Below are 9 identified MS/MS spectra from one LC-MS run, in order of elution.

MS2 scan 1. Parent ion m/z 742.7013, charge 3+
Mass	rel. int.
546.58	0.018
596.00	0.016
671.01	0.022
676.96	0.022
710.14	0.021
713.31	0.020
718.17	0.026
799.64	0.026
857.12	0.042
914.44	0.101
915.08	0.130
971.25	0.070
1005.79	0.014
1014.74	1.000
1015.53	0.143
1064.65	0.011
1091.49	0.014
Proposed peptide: VVSIDDYEDVPAYDEGALKK, very likely
Ions assigned:
1014.74 → y18++
914.44 → y16++
971.25 → y17++
857.12 → y15++
799.64 → y14++
718.17 → y13++
676.96 → y18+++
1091.49 → y10+

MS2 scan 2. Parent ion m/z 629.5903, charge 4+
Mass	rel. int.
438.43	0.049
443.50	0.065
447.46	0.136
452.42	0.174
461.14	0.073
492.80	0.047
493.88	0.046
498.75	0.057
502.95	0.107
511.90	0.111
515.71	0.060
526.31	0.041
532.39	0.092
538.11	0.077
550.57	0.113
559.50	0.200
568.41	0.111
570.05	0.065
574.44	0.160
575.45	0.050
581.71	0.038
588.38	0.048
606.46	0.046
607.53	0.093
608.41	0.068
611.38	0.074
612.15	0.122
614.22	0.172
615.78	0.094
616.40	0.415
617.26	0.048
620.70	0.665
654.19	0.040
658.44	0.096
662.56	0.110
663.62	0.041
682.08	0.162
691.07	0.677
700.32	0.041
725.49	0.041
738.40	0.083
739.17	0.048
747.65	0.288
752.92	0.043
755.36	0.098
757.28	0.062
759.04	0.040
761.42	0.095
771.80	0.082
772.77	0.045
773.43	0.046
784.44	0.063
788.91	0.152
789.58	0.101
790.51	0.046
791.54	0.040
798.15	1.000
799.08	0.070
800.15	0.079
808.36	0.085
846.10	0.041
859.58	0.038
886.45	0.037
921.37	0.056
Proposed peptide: FSTKENTLTLGTQHALDPLTTVK, near certain
Ions assigned:
798.15 → y15++
691.07 → y13++
747.65 → y14++
612.15 → y11++
568.41 → b10++
511.90 → b9++
662.56 → y12++
658.44 → y6+
761.42 → y21+++
808.36 → b7+
921.37 → b8+
773.43 → y7+
886.45 → y8+

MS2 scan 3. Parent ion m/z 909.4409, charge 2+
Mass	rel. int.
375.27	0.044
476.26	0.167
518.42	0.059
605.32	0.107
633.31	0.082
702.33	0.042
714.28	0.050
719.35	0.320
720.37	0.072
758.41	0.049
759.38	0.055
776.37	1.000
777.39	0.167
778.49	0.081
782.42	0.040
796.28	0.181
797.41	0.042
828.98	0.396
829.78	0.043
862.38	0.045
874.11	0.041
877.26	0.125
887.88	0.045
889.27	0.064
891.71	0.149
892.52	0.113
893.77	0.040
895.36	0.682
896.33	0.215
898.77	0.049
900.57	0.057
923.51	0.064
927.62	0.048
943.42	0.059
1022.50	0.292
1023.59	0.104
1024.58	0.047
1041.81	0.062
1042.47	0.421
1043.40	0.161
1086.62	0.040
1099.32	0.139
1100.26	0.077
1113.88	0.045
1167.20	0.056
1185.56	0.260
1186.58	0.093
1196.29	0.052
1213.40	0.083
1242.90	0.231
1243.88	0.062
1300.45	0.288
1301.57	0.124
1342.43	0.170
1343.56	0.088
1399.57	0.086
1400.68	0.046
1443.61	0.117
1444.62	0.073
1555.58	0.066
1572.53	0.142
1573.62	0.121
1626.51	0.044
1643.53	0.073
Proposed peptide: ALAYVDYVFGNETEAR, near certain
Ions assigned:
776.37 → y7+
895.36 → b8+
1042.47 → b9+
719.35 → y6+
1022.50 → y9+
1300.45 → y11+
1185.56 → y10+
896.33 → b8+ isotope
796.28 → b7+
1342.43 → b12+
476.26 → y4+
777.39 → y7+ isotope
1043.40 → b9+ isotope
1572.53 → b14+
1099.32 → b10+
877.26 → b8-H2O+
1301.57 → y11+ isotope
1573.62 → b14+ isotope
1443.61 → b13+
605.32 → y5+ or a6+
1023.59 → y9+ isotope
1186.58 → y10+ isotope
1343.56 → b12+ isotope
1399.57 → y12+
1213.40 → b11+
633.31 → b6+
1100.26 → b10+ isotope
1643.53 → b15+
1444.62 → b13+ isotope
720.37 → y6+ isotope
1555.58 → b14-NH3+
923.51 → y8+
518.42 → b5+
900.57 → parent-H2O++
759.38 → y7-NH3+
758.41 → y7-H2O+
1400.68 → y12+ isotope
375.27 → y3+
797.41 → b7+ isotope
702.33 → y6-NH3+
874.11 → y15++

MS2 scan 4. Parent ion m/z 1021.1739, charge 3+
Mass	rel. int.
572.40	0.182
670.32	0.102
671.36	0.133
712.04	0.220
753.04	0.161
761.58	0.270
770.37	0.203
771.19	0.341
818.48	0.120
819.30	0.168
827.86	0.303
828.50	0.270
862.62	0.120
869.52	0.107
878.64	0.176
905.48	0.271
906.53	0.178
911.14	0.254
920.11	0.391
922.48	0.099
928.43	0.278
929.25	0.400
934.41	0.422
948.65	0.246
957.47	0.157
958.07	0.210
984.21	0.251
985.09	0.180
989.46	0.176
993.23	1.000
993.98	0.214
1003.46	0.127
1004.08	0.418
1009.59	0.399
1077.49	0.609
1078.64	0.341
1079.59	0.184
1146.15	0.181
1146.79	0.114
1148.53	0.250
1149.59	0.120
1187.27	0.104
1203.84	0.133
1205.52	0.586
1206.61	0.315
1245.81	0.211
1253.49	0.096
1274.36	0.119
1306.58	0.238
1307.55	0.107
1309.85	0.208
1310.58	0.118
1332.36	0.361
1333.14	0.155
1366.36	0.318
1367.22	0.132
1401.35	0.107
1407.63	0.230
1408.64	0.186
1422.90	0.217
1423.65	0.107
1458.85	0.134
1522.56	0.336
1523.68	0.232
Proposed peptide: NFHGTVDAFHVNTVDTTGAGDSFVGALLAK, near certain
Ions assigned:
993.23 → b19++
1077.49 → y11+
1205.52 → y13+
934.41 → y28+++
929.25 → b17++
1332.36 → y27++
1078.64 → y11+ isotope
771.19 → b7+
1522.56 → y16+ or b14-NH3+
1366.36 → b27++
1206.61 → y13+ isotope
827.86 → b15++
905.48 → y9+
1148.53 → y12+
1306.58 → y14+
1407.63 → y15+
1422.90 → b28++
1245.81 → b24++
1309.85 → b26++
770.37 → b14++
1408.64 → y15+ isotope
572.40 → y6+
1146.15 → y23++
906.53 → y9+ isotope
878.64 → b16++
989.46 → b9+
957.47 → b18++
1203.84 → y24++
671.36 → y7+
1003.46 → y10-NH3+
818.48 → y8+
1149.59 → y12+ isotope
869.52 → b16-H2O++ or y26+++
1307.55 → y14+ isotope
670.32 → b12++
1253.49 → y25++

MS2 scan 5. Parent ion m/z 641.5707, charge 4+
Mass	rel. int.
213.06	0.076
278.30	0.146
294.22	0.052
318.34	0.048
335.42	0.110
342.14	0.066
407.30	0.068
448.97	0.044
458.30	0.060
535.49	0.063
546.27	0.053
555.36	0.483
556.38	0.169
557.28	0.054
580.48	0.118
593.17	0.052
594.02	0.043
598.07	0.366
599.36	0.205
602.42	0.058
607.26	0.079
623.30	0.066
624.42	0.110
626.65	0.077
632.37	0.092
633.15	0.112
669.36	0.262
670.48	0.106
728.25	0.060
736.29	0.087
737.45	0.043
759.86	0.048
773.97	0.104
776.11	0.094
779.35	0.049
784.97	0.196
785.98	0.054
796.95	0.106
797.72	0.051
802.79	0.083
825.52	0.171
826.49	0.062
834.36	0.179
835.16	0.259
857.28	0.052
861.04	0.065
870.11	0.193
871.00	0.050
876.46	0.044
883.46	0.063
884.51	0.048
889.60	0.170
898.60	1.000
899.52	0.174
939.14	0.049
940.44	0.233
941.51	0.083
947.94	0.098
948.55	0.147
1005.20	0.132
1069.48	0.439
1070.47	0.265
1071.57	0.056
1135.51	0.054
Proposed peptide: SAWM[Oxidation]TDEEFGREIVAGVNPGLIR, very likely
Ions assigned:
898.60 → b16++
555.36 → y5+
669.36 → y6+
784.97 → b13++
870.11 → b15++
834.36 → b14++
825.52 → y8+
889.60 → b16-H2O++
556.38 → y5+ isotope
278.30 → y5++
1005.20 → b18++
335.42 → y6++
670.48 → y6+ isotope
947.94 → b17++
776.11 → b13-H2O++
802.79 → y21+++
826.49 → y8+ isotope
728.25 → b12++
458.30 → y4+
593.17 → b5+
448.97 → y9++

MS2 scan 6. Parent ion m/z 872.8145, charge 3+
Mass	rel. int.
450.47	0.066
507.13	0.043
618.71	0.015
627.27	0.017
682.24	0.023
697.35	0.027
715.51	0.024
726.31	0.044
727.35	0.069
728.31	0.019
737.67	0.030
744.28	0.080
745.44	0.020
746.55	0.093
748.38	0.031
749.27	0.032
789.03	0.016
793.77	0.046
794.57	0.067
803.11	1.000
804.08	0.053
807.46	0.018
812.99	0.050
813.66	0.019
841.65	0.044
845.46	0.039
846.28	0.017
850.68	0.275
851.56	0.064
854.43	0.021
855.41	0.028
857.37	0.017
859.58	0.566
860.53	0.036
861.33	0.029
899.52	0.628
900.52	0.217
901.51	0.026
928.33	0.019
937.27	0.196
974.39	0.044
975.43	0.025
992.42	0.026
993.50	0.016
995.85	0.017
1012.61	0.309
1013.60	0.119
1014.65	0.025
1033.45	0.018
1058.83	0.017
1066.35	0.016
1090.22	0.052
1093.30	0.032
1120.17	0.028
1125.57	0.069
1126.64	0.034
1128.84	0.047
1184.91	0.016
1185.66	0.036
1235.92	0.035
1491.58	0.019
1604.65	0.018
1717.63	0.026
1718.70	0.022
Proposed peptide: LTTANSGVTFQGDAQILPSGLIALTK, very likely
Ions assigned:
803.11 → b16++
899.52 → y9+
859.58 → b17++
1012.61 → y10+
850.68 → b17-H2O++
900.52 → y9+ isotope
937.27 → y18++
1013.60 → y10+ isotope
746.55 → b15++
744.28 → b8+
1125.57 → y11+
727.35 → b8-NH3+
450.47 → y9++
812.99 → y16++
1128.84 → b23++
974.39 → b10-H2O+
726.31 → b8-H2O+
845.46 → b9+
1126.64 → y11+ isotope
1093.30 → b22++
697.35 → y7-H2O+
992.42 → b10+
715.51 → y7+
682.24 → b14++
745.44 → b8+ isotope
728.31 → b8-NH3+ isotope
1491.58 → b15+
846.28 → b9+ isotope
993.50 → b10+ isotope

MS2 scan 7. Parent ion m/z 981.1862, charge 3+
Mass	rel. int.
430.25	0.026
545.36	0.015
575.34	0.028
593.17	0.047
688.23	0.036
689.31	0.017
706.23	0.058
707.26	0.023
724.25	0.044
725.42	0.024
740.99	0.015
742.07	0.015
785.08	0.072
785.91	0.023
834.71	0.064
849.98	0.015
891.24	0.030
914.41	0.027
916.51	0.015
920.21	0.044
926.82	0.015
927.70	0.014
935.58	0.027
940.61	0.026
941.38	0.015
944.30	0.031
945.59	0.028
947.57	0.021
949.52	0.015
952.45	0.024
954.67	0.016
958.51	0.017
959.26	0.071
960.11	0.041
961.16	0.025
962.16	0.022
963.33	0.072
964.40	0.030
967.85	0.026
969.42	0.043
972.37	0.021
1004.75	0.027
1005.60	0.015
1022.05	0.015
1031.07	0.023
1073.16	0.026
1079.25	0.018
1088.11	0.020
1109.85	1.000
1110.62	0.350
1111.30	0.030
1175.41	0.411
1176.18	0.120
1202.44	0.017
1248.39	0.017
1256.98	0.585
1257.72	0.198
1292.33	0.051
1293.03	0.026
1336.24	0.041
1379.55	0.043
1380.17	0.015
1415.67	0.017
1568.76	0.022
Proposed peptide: ALSSAYMPIGAVLVSPEITEVIHSQSNK, very likely
Ions assigned:
1109.85 → y21++
1256.98 → y23++
1175.41 → y22++
1257.72 → b13-NH3+
785.08 → y14++
706.23 → b7-H2O+
1292.33 → y24++
593.17 → b6+
724.25 → b7+
1379.55 → y26++
575.34 → b6-H2O+
1004.75 → y19++
430.25 → b5+
940.61 → y17++
725.42 → b7+ isotope
707.26 → b7-H2O+ isotope
1568.76 → y14+

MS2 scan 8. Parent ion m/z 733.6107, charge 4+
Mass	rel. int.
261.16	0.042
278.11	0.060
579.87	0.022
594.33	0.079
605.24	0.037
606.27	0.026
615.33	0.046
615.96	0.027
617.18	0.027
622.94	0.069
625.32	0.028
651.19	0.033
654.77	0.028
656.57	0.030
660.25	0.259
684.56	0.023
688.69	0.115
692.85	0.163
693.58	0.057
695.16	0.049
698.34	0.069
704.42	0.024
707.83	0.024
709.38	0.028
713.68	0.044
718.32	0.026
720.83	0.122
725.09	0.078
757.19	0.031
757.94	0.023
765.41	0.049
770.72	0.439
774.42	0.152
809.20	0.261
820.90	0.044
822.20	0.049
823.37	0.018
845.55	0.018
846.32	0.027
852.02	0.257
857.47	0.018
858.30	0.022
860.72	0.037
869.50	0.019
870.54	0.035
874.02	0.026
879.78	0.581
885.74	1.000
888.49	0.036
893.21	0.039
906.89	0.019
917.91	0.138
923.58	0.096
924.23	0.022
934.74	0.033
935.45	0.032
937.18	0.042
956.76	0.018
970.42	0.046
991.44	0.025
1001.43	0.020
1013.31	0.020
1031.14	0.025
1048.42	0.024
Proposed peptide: YNTEDPEAVKAAEEAHQILLDWFNK, near certain
Ions assigned:
885.74 → y23+++
879.78 → y23-H2O+++ or y23-NH3+++
770.72 → y20+++
852.02 → y22+++
692.85 → y11++
774.42 → b14++
923.58 → y24+++
594.33 → y4+
278.11 → b2+
261.16 → y2+
935.45 → y7+
709.38 → y5+
1048.42 → y8+
1001.43 → b9-H2O+

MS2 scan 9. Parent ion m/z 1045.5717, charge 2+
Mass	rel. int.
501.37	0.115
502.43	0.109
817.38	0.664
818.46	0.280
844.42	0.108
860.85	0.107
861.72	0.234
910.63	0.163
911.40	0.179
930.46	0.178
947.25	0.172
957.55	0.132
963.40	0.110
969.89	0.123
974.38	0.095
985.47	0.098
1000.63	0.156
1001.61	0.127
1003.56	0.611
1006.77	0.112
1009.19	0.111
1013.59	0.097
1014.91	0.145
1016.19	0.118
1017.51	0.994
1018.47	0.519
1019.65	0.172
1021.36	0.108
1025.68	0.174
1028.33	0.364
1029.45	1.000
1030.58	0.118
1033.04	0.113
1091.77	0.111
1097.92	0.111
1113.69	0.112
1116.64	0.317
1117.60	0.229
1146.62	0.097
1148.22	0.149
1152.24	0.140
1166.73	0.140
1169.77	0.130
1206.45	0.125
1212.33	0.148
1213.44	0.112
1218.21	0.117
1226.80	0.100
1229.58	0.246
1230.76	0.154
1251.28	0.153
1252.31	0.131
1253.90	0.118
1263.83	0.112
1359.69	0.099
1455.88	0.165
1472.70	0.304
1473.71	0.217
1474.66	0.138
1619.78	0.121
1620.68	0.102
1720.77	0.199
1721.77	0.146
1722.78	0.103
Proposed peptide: GNVVTFNELVSIWENKIK, near certain
Ions assigned:
1017.51 → y8+
817.38 → y6+
1018.47 → y8+ isotope
1116.64 → y9+
1472.70 → y12+
818.46 → y6+ isotope
1229.58 → y10+
1117.60 → y9+ isotope
1473.71 → y12+ isotope
1720.77 → y14+
930.46 → y7+
910.63 → y15++
1230.76 → y10+ isotope
1721.77 → y14+ isotope
1619.78 → y13+
844.42 → b8-NH3+
1620.68 → y13+ isotope
974.38 → b9+

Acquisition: Sample: Lathyrus oleraceus. The study compares root proteome responses of a highly symbiotically responsive pea genotype (k-8274) and a low-responsive genotype (k-3358) grown in non-sterile soil. Plants were left uninoculated, given mineral nitrogen, inoculated with rhizobia, or co-inoculated with rhizobia and arbuscular mycorrhizal fungi, and roots were harvested after four weeks. This deposit holds only a subset of runs (control and rhizobia plus AMF). Experimental condition: strain: k-3358 (low responsive); material: root; treatment: non-inoculated control; time: 4 weeks growth; medium: non-sterile soil. The proteins had been digested by trypsin. MS2 spectra: CID, acquired on LTQ Orbitrap. Fragments were measured at unit resolution, so match them within 0.5 m/z.